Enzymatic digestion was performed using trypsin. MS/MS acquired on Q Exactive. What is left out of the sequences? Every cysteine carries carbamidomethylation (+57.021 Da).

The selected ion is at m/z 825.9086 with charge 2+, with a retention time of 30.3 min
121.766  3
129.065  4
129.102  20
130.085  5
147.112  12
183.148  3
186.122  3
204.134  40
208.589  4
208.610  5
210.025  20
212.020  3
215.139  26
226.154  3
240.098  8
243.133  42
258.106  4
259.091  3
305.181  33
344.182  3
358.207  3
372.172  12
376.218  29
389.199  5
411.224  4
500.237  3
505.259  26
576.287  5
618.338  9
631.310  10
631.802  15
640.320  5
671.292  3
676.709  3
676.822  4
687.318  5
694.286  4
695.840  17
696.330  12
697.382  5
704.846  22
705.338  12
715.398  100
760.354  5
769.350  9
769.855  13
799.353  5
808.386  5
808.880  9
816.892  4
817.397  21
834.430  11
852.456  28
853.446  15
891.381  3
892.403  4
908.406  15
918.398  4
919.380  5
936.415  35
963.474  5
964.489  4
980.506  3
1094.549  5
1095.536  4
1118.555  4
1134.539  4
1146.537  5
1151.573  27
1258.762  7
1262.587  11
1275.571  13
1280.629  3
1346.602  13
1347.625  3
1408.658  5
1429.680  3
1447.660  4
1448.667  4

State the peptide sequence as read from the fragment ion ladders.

The neutral mass calculated from the precursor m/z 825.9086 and charge 2+ is 1649.803 Da.

y series, C-terminal residue first, counted from water plus a proton (19.018):
y1 147.112: +128.094 = K
y2 204.134: +57.022 = G
y3 305.181: +101.047 = T
y4 376.218: +71.037 = A
y5 505.259: +129.041 = E
y6 618.338: +113.079 = L/I
y7 715.398: +97.060 = P
y8 852.456: +137.058 = H
y9 980.506: +128.050 = Q
y10 1094.549: +114.043 = N
y11 1151.573: +57.024 = G
y13 1408.658: +257.085 = a gap that could be C(+57.02) + P, or E + Q
From the last y ion up to MH+: 242.15 = a gap that could be K + N

The b series goes from the N-terminus, and its starting value is a proton (1.007):
b2 243.133: +242.126 = a gap that could be E + L/I, or K + N
b3 372.172: +129.039 = E
b4 500.237: +128.065 = Q
b6 671.292: +171.055 = a gap that could be G + N
b7 799.353: +128.061 = Q
b8 936.415: +137.062 = H
b10 1146.537: +210.122 = a gap that could be L/I + P
b11 1275.571: +129.034 = E
b12 1346.602: +71.031 = A
b13 1447.660: +101.058 = T
Subtract the last b ion from the whole peptide (MH+, less water): 185.14 = an unassigned stretch

These singly charged ions give only part of the sequence: (242.126 Da)EQGNQHPLEATGK. L stands for leucine or isoleucine, which have the same mass.

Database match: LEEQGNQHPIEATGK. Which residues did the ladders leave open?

LE accounts for the 242.126 gap (calc. 242.127).
Whole peptide: calculated 1649.801 Da, measured 1649.803.

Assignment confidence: 99%
Labelled peaks:
715.398	y7
243.133	b2
204.134	y2
936.415	b8
305.181	y3
376.218	y4
852.456	y8
1151.573	y11
215.139	a2
505.259	y5
704.846	y13++
817.397	precursor-NH3++
129.102	y1-H2O
695.840	y13-H2O++
631.802	y12-NH3++
769.855	y14++ isotope
1275.571	b11
1346.602	b12
696.330	y13-NH3++
147.112	y1
372.172	b3
834.430	y8-H2O
1262.587	y12-NH3
631.310	y12-H2O++
769.350	y14++
618.338	y6
240.098	internal EQ-H2O
1408.658	y13
1146.537	b10
963.474	y9-NH3
919.380	b8-NH3
130.085	y1-NH3
799.353	b7
1094.549	y10
640.320	y12++
697.382	y7-H2O
576.287	y11++
760.354	y14-H2O++
1448.667	b13 isotope
1134.539	y11-NH3
258.106	internal EQ
816.892	precursor-H2O++
918.398	b8-H2O
1447.660	b13
1118.555	a10
411.224	internal PIEA
980.506	y9
186.122	y2-H2O
1429.680	b13-H2O
671.292	b6
500.237	b4
259.091	internal EE
358.207	y7++
344.182	a3